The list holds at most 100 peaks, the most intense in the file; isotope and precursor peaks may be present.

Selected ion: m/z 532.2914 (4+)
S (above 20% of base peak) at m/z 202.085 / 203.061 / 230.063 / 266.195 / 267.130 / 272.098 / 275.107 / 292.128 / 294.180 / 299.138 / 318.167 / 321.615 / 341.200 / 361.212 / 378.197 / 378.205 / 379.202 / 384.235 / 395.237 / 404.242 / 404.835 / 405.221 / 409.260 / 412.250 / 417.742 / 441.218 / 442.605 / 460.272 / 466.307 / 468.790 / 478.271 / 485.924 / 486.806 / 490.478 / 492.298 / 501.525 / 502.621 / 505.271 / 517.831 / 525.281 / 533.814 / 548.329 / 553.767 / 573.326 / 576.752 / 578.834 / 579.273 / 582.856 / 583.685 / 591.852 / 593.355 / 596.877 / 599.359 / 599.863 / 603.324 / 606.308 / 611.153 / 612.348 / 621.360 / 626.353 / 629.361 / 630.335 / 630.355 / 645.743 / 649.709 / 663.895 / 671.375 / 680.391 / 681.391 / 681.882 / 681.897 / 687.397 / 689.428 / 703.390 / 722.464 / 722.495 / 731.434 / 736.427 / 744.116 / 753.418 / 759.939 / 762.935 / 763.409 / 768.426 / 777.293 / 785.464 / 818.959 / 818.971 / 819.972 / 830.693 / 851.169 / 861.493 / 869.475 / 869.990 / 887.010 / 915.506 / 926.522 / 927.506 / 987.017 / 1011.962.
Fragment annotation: 267.130 y2, 599.359 y10^2, 818.959 y13^2, 869.475 y14^2, 612.348 y15^3, 292.128 b2, 603.324 b5, 294.180 y5-H2O^2, 478.271 y8-NH3^2, 753.418 y12-H2O^2, 275.107 b2-NH3
Peptide candidates:
1) YQPTIYYPKRPNKPLFT - highly likely, 90%
PTMs: none; Formula: C103H152N24O25; Precursor error: +0.2 ppm; Intensity explained: 11%; Bonds covered: 6 of 16; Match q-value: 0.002; Protein match: NAD(P)H-hydrate epimerase (Naxe, Q8K4Z3); Position in protein: 130-146; Measured neutral mass: 2125.136 Da; Order not shown by the fragments: Y1-Q2, P8-L15, F16-T17

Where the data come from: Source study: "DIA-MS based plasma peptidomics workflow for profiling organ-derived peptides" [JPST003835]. This one is from Mus musculus. Protease digestion: not performed. Run on timsTOF HT.